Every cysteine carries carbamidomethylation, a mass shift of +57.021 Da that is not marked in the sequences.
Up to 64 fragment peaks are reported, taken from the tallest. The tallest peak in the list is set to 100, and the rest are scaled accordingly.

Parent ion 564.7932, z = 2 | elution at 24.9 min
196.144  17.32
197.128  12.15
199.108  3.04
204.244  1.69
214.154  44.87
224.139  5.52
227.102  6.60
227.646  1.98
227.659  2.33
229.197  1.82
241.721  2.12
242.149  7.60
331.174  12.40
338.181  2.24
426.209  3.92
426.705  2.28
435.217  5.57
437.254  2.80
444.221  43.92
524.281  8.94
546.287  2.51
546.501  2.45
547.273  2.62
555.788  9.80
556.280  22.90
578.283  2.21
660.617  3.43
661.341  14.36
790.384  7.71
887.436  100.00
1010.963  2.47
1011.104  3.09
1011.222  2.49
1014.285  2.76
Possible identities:
* QIPEHSVYR	0.99
Elemental formula: C50H77N15O15 | Theoretical neutral mass: 1127.5724 Da | Precursor error: -0.5 ppm | Intensity explained: 81% | Bonds covered: 6 of 8 | From protein: NADH-ubiquinone oxidoreductase-like protein (CTHT_0029890, G0S8H4) | Location: 62-70 | Species: Chaetomium thermophilum
Annotated peaks:
  199.11 internal PE-CO
  214.15 a2
  224.14 b2-H2O
  227.10 internal PE
  242.15 b2
  331.17 y5++
  338.18 y2
  435.22 y7-H2O++
  437.25 y3
  444.22 y7++
  524.28 y4
  555.79 prec-H2O++
  556.28 prec-NH3++
  661.34 y5
  790.38 y6
  887.44 y7

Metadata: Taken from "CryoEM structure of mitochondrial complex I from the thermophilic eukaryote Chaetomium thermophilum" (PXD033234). In terms of species, the sample is from Thermochaetoides thermophila. Conditions of this sample: material: purified mitochondrial complex I. Proteolysis: trypsin. For these measurements the instrument was Orbitrap Fusion Lumos and fragmentation was done by HCD.